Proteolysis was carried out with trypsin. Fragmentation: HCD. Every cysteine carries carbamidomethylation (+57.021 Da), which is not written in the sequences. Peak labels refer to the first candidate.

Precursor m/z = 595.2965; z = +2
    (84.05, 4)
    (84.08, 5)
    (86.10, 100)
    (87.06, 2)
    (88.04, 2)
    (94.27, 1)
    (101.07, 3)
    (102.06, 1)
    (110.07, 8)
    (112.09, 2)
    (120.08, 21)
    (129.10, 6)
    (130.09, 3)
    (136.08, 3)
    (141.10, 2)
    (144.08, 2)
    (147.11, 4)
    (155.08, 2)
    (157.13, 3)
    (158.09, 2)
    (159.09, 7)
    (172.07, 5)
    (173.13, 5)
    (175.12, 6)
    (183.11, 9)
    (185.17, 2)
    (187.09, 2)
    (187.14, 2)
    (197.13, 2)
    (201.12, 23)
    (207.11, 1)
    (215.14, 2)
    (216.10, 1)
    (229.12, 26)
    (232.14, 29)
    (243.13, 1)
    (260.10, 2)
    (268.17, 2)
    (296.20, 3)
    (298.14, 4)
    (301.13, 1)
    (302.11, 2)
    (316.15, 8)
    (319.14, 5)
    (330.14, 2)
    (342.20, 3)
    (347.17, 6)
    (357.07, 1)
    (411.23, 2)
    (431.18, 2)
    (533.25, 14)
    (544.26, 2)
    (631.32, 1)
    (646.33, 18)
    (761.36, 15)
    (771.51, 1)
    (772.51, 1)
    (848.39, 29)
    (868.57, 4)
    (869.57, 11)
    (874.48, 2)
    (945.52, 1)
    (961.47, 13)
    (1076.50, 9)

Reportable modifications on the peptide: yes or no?
No, none.

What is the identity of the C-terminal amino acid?
That is arginine (R).

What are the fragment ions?
175.12 [y1 +R], 232.14 [y2 +G], 347.17 [y3 +D], 533.25 [y4 +W], 646.33 [y5 +L], 761.36 [y6 +D], 848.39 [y7 +S], 961.47 [y8 +L], 1076.50 [y9 +D], 229.12 [b2 +LD], 342.20 [b3 +L], 544.26 [b5 +SD], 158.09 [y1-NH3], 330.14 [y3-NH3], 411.23 [b4-H2O], 201.12 [a2], 298.14 [internal DLS-H2O], 302.11 [internal WD], 316.15 [internal DLS], 431.18 [internal DLSD], 86.10 [imm(L/I)], 88.04 [imm(D)], 112.09 [imm(R-NH3)], 159.09 [imm(W)]

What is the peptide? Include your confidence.
1) LDLSDLWDGR 0.99

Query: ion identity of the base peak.
For m/z 86.10, the assignment is imm(L/I): the immonium ion of leucine or isoleucine.

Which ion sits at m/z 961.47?
m/z 961.47 is due to y8, that is, the last 8 residues (LSDLWDGR), charge 1+.

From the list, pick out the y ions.
y1, y2, y3, y4, y5, y6, y7, y8 and y9.

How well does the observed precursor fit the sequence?
With a calculated m/z of 595.2960, the error comes to +0.8 ppm.